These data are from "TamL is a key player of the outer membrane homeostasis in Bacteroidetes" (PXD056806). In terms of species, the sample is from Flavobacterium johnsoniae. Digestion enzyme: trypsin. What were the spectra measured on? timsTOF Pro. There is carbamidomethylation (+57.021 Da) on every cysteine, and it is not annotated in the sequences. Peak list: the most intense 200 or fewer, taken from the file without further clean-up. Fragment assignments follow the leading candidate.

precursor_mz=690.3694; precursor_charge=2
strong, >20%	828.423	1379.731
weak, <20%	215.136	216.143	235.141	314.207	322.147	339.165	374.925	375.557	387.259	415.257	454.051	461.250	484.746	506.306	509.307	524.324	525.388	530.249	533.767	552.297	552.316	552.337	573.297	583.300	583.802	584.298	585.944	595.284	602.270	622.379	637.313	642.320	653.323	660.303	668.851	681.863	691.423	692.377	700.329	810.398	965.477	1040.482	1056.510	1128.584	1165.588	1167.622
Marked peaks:
- 1379.731: precursor
- 828.423: y8
- 584.298: y11++ 13C2
- 533.767: y10++
- 583.802: y11++ 13C
- 552.316: b5
- 583.300: y11++
- 573.297: y5
- 965.477: y9
- 415.257: b4
- 681.863: precursor-NH3++
- 215.136: b2
- 387.259: a4
- 314.207: b3
- 1128.584: b11-H2O
- 1165.588: y11
- 595.284: internal PASTTH
- 642.320: y6-H2O
- 810.398: y8-H2O
Shortlist:
- TIVTHPASTTHSK - 90%
Formula: C59H98N18O20; Precursor mass error: +2.7 ppm; Intensity explained: 71%; From protein: O-succinylhomoserine sulfhydrylase (metZ, A5FJU8); Taxon: Flavobacterium johnsoniae; Measured neutral mass: 1378.724 Da; Order taken from the database: T1-I2, P6-S8, T9-K13